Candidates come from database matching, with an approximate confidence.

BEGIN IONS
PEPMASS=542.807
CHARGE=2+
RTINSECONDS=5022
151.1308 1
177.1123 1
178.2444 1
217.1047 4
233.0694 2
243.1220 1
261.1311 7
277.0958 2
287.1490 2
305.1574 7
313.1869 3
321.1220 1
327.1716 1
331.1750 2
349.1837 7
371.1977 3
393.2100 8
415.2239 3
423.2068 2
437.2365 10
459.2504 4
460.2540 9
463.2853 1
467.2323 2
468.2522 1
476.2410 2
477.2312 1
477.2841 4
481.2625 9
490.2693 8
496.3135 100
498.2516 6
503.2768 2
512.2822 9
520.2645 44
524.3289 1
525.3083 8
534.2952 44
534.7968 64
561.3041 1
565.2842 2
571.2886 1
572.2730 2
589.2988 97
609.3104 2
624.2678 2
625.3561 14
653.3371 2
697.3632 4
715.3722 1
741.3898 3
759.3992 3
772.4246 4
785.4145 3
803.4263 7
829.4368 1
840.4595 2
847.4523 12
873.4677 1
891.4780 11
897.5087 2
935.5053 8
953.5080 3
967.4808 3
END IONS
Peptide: ALQFEPGPLL
Chance of being right: 90%
PTMs: none | Molecular formula: C52H81N11O14 | Share of listed intensity explained: 49% | Cleavages seen: 4 of 9 | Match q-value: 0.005 | Protein match: Rho guanine nucleotide exchange factor 1 (ARHGEF1, Q92888) | Taxon: Homo sapiens
Fragment ions: 313.1869 is b3; 460.2540 is b4; 496.3135 is y5; 534.2952 is prec-NH3(2+); 561.3041 is a5; 571.2886 is b5-H2O; 572.2730 is b5-NH3; 589.2988 is b5; 625.3561 is y6; 772.4246 is y7; 935.5053 is b9-H2O; 953.5080 is b9

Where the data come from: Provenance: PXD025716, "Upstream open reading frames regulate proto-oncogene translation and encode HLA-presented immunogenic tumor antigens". This sample is of Homo sapiens origin. Conditions of this sample: material: CD34-enriched hematopoietic progenitor cells from mobilized blood; clinical group: benign (no hematological malignancy); extract: HLA class I peptides (W6/32 immunoaffinity); method: nano-LC-MS/MS, Orbitrap Fusion Lumos, CID, positive. Sample preparation did not include digestion with a protease. Fragmentation method: CID.